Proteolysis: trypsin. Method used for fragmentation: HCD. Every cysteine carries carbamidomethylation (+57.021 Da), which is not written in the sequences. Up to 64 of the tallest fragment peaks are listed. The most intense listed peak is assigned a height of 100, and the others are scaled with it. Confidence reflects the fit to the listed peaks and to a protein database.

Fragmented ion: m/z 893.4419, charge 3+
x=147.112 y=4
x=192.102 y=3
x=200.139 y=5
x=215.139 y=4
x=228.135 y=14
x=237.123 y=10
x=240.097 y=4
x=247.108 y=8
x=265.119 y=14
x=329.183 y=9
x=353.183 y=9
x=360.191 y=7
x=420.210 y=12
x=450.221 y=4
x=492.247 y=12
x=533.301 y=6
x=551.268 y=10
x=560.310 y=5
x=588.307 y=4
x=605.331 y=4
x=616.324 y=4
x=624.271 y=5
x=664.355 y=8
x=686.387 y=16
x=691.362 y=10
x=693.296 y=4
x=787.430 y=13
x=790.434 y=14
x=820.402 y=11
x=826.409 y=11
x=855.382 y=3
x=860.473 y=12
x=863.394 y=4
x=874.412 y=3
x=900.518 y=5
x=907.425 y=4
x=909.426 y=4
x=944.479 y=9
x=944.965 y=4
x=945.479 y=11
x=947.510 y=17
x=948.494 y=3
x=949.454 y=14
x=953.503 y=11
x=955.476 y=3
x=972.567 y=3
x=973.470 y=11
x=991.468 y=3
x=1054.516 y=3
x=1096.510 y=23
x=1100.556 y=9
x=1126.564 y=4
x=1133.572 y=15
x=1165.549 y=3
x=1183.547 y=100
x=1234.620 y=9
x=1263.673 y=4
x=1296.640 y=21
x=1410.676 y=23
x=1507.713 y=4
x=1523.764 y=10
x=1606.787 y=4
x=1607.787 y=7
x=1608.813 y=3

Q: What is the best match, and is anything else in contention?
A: QQLAGGVDGFVVN(deam)GTTGESPVLTSSEK
Assignment confidence: very likely, 95%
Next best: none close

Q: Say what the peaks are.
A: y9+ = 947.510, y11+ = 1133.572, y8+ = 860.473, a10+ = 945.479, b9+ = 826.409, b10+ = 973.470, y5+ = 551.268, b3-NH3+ = 353.183, y12+ = 1234.620, y6+ = 664.355, y16+ isotope = 1607.787, y16+ = 1606.787, y4+ = 450.221, y15+ = 1507.713, y1+ = 147.112, b2-NH3+ = 240.097, y19++ = 955.476

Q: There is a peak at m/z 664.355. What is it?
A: The signal at m/z 664.355 is annotated y6+: the last 6 residues (LTSSEK), charge 1+.

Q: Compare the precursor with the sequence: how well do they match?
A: The expected m/z is 893.4434, making the error -1.6 ppm.

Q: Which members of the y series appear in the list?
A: y1, y4, y5, y6, y8, y9, y11, y12, y15, y16 and y19.